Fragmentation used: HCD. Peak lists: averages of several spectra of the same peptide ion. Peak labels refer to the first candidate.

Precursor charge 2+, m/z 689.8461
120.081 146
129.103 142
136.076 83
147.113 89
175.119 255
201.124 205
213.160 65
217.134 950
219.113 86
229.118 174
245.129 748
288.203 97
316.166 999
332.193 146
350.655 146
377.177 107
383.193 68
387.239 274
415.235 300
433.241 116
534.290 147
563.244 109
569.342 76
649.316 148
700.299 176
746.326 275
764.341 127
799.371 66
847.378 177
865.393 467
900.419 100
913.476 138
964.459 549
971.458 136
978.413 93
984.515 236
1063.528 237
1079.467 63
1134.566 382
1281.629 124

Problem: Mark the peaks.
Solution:
| m/z | ion |
|---|---|
| 147.113 | y1 +K |
| 332.193 | y3 +GQ |
| 433.241 | y4 +T |
| 534.290 | y5 +T |
| 649.316 | y6 +D |
| 764.341 | y7 +D |
| 865.393 | y8 +T |
| 964.459 | y9 +V |
| 1063.528 | y10 +V |
| 1134.566 | y11 +A |
| 1281.629 | y12 +F |
| 245.129 | b2 +PF |
| 316.166 | b3 +A |
| 415.235 | b4 +V |
| 129.103 | y1-H2O |
| 746.326 | y7-H2O |
| 847.378 | y8-H2O |
| 217.134 | a2 |
| 387.239 | a4 |
| 201.124 | int. VT |
| 219.113 | int. FA |
| 120.081 | imm. F |

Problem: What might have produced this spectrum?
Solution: PFAVVTDDTTGQK
Assignment confidence: secure, 99%